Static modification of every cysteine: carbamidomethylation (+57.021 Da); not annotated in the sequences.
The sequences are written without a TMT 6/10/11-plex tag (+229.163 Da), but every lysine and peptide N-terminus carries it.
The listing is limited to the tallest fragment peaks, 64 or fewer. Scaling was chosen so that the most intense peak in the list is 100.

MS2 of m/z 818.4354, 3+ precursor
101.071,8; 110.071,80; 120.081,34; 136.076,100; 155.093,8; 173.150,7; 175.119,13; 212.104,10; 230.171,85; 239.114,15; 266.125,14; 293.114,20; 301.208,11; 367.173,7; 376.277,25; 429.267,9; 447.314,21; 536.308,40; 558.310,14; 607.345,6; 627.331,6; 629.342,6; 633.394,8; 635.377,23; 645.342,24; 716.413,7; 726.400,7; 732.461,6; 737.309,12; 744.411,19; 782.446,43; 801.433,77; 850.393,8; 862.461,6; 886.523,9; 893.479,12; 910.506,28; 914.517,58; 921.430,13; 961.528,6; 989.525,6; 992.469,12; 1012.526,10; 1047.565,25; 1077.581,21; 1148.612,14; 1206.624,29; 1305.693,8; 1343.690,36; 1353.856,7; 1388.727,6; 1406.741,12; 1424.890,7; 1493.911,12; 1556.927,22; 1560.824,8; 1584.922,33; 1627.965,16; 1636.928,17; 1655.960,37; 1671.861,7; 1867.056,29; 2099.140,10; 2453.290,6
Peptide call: AQESVGIYEVTHQFVKC, confident, 99%
Formula: C104[13C]8H175N25[15N]2O32S | Precursor error: +0.7 ppm | Share of listed intensity explained: 68% | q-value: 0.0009 | Protein's organism: Homo sapiens | Order taken from the database: K16-C17
Ion assignments:
101.071: Q immonium
110.071: H immonium
120.081: F immonium
136.076: Y immonium
230.171: cleaved tag
239.114: int. TH
266.125: int. HQ
293.114: int. YE
301.208: b1
367.173: int. THQ
429.267: b2
536.308: y2
558.310: b3
627.331: b4-H2O
635.377: y3
645.342: b4
716.413: a5
726.400: b5-H2O
732.461: int. QFVK
744.411: b5
782.446: y4
801.433: b6
886.523: a7
893.479: y5-NH3
910.506: y5
914.517: b7
1047.565: y6
1077.581: b8
1148.612: y7
1206.624: b9
1305.693: b10
1388.727: b11-H2O
1406.741: b11
1671.861: b13
2453.290: p

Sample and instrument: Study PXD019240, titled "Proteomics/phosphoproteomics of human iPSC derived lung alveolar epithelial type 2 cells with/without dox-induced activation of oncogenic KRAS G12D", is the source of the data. Sample source (organism): Homo sapiens. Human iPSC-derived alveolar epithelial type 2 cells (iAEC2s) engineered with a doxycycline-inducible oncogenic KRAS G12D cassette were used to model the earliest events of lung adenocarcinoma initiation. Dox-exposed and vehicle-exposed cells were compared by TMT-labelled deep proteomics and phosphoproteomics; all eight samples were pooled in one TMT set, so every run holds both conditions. Sample conditions: strain: iPSC line with NKX2-1 GFP and SFTPC tdTomato reporters; material: iPSC-derived alveolar epithelial type 2 cells; genotype: doxycycline-inducible KRAS G12D in AAVS1; extract: whole proteome; tmt mix: doxycycline vs vehicle. The protein sample was treated with trypsin for digestion. The experiment used Q Exactive HF-X as its mass spectrometer. The software merged each recognised isotope cluster into one peak at charge 1.